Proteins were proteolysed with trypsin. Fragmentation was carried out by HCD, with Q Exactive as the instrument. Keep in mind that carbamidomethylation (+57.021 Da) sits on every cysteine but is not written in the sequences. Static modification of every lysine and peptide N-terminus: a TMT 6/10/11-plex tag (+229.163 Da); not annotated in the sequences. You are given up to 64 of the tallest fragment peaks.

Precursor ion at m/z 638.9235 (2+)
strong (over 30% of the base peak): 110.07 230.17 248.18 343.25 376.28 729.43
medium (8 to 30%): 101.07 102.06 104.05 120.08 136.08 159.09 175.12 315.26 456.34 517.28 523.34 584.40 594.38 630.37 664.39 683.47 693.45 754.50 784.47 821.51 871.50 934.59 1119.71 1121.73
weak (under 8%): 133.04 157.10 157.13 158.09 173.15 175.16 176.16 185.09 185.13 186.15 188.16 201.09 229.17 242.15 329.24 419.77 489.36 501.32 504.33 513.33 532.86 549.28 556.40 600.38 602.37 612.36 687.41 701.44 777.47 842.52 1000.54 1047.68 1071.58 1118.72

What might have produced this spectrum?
{"LLQVAFK": "99%"}

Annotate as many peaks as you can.
376.28 (y1) | 523.34 (y2) | 594.38 (y3) | 693.45 (y4) | 821.51 (y5) | 934.59 (y6) | 343.25 (b1) | 456.34 (b2) | 584.40 (b3) | 683.47 (b4) | 754.50 (b5) | 315.26 (a1) | 556.40 (a3) | 101.07 (immonium Q) | 120.08 (immonium F) | 230.17 (whole tag)
Probable co-eluting peptide: EASLVIAESPSALQLR [z=3] - 175.12 (y1) | 517.28 (b3) | 600.38 (y5) | 630.37 (b4) | 687.41 (y6) | 729.43 (b5) | 784.47 (y7) | 842.52 (b6) | 871.50 (y8) | 1000.54 (y9) | 1071.58 (y10)